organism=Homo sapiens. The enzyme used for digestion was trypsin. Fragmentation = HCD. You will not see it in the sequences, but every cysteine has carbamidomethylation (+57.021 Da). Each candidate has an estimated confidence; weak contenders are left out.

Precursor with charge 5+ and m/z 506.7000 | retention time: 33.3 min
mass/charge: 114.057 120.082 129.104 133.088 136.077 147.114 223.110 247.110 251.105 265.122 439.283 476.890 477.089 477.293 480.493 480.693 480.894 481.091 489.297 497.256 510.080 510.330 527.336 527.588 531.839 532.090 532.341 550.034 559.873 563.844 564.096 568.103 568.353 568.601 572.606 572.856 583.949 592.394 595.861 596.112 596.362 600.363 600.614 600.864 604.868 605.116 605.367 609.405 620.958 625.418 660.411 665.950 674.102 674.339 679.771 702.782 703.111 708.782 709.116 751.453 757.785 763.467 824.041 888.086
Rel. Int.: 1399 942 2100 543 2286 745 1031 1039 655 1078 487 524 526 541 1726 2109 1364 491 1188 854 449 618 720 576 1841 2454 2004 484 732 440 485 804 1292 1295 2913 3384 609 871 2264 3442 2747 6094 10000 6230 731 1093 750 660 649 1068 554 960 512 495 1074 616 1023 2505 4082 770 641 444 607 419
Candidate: (+42.01)-AEYSYVKSTKLVLKGTKTKSKK - 0.90
Modified residues: acetylation on the N-terminus | Elemental formula: C115H197N29O34 | Precursor mass error: +2.3 ppm | Bond coverage: 11 of 21 | Taxon: Homo sapiens | Neutral mass: 2528.464 Da
Peaks accounted for: 709.116 y_19^3 isotope, 708.782 y_19^3, 136.077 imm(Y), 129.104 y_1-H2O, 114.057 b_1, 679.771 y_18^3, 625.418 y_17^3, 665.950 y_12^2, 592.394 y_16^3, 147.114 y_1, 559.873 y_10^2, 609.405 y_11^2, 824.041 y_15^2, 439.283 y_8^2, 888.086 y_16^2